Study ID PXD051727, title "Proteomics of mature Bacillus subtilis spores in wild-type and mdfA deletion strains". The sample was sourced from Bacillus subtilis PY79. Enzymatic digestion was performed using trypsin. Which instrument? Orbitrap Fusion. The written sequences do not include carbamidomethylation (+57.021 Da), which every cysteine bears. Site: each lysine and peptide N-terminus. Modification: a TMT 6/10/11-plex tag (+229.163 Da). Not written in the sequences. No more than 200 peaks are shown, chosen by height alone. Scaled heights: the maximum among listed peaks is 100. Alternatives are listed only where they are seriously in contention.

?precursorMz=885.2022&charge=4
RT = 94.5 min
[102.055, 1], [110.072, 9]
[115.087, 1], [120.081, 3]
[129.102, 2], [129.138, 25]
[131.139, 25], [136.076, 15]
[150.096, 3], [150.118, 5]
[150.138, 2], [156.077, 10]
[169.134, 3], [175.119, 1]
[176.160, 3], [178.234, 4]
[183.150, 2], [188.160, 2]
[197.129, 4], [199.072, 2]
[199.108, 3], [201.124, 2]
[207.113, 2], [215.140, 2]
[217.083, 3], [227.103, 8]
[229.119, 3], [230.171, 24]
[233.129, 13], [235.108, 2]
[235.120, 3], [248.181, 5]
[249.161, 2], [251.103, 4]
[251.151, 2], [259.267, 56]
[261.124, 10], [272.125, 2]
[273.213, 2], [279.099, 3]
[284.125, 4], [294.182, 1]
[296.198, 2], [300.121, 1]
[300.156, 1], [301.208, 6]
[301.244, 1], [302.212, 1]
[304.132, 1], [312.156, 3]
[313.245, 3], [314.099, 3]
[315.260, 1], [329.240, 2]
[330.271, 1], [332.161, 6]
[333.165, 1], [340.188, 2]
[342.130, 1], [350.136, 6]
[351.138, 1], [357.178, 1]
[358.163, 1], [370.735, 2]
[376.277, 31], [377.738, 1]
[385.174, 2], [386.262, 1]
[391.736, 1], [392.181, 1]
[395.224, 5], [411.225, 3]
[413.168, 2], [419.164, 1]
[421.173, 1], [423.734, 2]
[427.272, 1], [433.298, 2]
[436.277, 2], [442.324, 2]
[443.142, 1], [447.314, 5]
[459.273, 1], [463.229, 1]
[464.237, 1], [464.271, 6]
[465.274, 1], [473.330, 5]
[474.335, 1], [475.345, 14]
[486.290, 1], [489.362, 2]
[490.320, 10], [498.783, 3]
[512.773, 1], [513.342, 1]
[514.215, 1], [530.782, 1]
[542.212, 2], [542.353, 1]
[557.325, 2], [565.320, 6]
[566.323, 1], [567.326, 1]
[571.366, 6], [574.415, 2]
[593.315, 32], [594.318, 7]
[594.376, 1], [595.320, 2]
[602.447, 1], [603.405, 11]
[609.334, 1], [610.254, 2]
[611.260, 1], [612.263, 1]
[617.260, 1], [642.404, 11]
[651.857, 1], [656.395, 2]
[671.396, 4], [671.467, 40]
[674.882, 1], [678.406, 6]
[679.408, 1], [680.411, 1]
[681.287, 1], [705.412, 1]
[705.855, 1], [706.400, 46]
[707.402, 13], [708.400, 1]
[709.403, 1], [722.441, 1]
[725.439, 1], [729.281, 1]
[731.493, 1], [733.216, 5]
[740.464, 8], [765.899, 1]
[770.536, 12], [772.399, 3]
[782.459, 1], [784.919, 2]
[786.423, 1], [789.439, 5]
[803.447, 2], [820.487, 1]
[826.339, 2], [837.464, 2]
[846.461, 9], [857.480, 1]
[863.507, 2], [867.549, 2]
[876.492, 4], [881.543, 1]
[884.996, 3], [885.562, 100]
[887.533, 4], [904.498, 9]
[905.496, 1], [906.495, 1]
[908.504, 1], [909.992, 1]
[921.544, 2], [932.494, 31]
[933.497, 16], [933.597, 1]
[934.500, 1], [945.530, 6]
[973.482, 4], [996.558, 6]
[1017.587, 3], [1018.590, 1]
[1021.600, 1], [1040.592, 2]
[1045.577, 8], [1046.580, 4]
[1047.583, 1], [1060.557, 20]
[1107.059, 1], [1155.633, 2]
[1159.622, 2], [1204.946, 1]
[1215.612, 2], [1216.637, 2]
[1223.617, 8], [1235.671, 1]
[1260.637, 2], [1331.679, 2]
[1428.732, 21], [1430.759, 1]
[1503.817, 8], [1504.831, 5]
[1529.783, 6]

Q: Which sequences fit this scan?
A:
* VLEAM[+15.9949]GVDYIDESEVLTPADEEFHLNK (very strong)

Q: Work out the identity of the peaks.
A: 376.277 (y1), 490.320 (y2), 603.405 (y3), 740.464 (y4), 370.735 (y4++), 887.533 (y5), 1260.637 (y8), 1331.679 (y9), 1428.732 (y10), 1529.783 (y11), 772.399 (y18+++), 329.240 (b1), 442.324 (b2), 571.366 (b3), 642.404 (b4), 789.439 (b5), 846.461 (b6), 945.530 (b7), 1060.557 (b8), 1223.617 (b9), 725.439 (b5-CH4SO), 782.459 (b6-CH4SO), 996.558 (b8-CH4SO), 1159.622 (b9-CH4SO), 301.244 (a1), 272.125 (int GVD), 284.125 (int PAD), 304.132 (int M[+15.9949]GV), 358.163 (int IDE), 385.174 (int TPAD), 392.181 (int DYI), 413.168 (int PADE), 419.164 (int M[+15.9949]GVD), 542.212 (int PADEE), 102.055 (imm(E)), 110.072 (imm(H)), 120.081 (imm(F)), 136.076 (imm(Y)), 230.171 (cleaved tag), 129.138 (reporter ion), 131.139 (reporter ion)

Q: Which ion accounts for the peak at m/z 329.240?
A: Peak m/z 329.240 -> b1: the first residue (V), charge 1+.

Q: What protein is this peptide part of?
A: Pyridoxal 5'-phosphate synthase subunit PdxS (pdxS, P37527), residues 92 to 118.

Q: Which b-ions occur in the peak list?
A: b1, b2, b3, b4, b5, b6, b7, b8 and b9.